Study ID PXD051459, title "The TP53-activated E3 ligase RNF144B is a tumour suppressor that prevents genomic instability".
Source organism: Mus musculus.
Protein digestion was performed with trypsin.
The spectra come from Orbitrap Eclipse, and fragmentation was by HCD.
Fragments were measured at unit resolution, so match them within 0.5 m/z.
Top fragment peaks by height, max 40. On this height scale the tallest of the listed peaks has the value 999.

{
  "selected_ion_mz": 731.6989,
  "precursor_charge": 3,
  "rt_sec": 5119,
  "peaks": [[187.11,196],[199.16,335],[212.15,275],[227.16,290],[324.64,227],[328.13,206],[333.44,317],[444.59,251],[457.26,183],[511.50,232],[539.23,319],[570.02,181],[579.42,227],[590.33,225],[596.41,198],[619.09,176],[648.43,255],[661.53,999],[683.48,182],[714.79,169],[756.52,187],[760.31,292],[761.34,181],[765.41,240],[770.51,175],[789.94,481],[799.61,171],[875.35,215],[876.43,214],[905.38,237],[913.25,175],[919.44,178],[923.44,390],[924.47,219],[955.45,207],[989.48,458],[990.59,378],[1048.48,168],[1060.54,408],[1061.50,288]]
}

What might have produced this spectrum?
LLSAPNPDDPLANDVAEQWK, 99%

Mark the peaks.
661.53 [y5], 989.48 [y8], 1060.54 [y9], 923.44 [b9], 199.16 [a2], 760.31 [y6], 227.16 [b2], 1061.50 [y9 13C], 905.38 [b9-H2O or y16++], 590.33 [y4], 924.47 [b9 13C], 875.35 [y7], 596.41 [b6], 761.34 [y6 13C], 799.61 [y14++]

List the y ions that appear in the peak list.
y4, y5, y6, y7, y8, y9 and y14.

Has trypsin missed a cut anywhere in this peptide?
No.

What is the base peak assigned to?
m/z 661.53: y5, the last 5 residues (AEQWK), charge 1+.